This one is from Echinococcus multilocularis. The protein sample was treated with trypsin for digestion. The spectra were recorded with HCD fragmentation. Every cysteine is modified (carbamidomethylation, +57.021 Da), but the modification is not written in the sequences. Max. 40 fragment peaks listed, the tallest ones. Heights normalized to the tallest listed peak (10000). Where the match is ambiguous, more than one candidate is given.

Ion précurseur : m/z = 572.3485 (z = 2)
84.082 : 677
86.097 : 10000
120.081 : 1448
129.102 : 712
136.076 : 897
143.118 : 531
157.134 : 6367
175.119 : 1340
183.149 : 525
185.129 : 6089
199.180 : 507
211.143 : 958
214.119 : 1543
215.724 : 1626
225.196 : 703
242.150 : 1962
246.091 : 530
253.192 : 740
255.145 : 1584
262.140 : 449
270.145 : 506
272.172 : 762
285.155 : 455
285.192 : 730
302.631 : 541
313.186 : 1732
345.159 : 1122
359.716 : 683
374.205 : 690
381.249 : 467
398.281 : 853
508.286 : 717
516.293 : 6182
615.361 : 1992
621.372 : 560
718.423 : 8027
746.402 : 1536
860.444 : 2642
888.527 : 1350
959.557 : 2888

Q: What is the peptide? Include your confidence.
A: ALAGLPLYVAR (0.99)

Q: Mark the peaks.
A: 86.097 (imm L/I), 718.423 (y6), 157.134 (a2), 185.129 (b2), 959.557 (y9), 242.150 (internal LAG), 313.186 (b4), 888.527 (y8), 175.119 (y1), 211.143 (internal LP), 136.076 (imm Y), 285.192 (a4), 508.286 (y4), 374.205 (internal PLY), 359.716 (y6^2), 621.372 (y5), 183.149 (internal LP-28), 381.249 (internal GLPL)

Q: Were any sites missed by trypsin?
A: Zero.

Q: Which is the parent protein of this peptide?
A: Eukaryotic translation initiation factor 5B (EmuJ_000841500, A0A068YC15), residues 596 to 606.